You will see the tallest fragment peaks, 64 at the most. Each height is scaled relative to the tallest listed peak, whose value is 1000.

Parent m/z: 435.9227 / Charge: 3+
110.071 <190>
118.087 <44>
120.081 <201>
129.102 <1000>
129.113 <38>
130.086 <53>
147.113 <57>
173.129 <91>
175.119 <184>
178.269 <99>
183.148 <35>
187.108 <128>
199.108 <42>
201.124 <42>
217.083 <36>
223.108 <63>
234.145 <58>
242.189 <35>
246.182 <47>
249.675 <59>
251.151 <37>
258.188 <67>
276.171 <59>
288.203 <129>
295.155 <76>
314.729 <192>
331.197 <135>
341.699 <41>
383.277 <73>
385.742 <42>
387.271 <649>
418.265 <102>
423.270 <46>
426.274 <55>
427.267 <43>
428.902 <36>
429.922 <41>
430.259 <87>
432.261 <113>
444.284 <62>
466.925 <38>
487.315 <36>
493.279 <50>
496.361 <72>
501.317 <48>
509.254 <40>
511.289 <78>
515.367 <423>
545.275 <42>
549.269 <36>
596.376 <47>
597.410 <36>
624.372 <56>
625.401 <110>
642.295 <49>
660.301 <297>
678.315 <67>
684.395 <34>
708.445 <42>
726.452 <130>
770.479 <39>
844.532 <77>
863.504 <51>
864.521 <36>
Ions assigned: 387.271 y3; 515.367 y4; 660.301 b6-H2O; 120.081 imm F; 314.729 y5++; 175.119 y1; 726.452 y6-NH3; 288.203 y2; 844.532 y7; 678.315 b6; 258.188 y4++; 223.108 b4-NH3++; 276.171 FK internal; 249.675 y4-NH3++; 545.275 b5-H2O; 429.922 parent-H2O+++; 129.113 imm R; 217.083 TD internal; 242.189 IK internal
Match: EGFKTDIKVLR [99%]
Mods: none | Chemical formula: C59H100N16O17 | Theoretical neutral mass: 1304.7452 Da | Precursor error: +0.8 ppm | Source protein: Coiled-coil domain-containing protein 77 (CCDC77, Q9BR77) | Residues: 418-428 | Taxon: Homo sapiens | Observed mass: 1304.746 Da

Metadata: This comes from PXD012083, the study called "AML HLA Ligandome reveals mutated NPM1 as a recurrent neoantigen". The sample derives from Homo sapiens. Experimental condition: clinical group: acute myeloid leukemia; extract: HLA-bound peptides (immunoprecipitation). No digest: the peptides were measured without adding a protease. Fragmentation mode: HCD.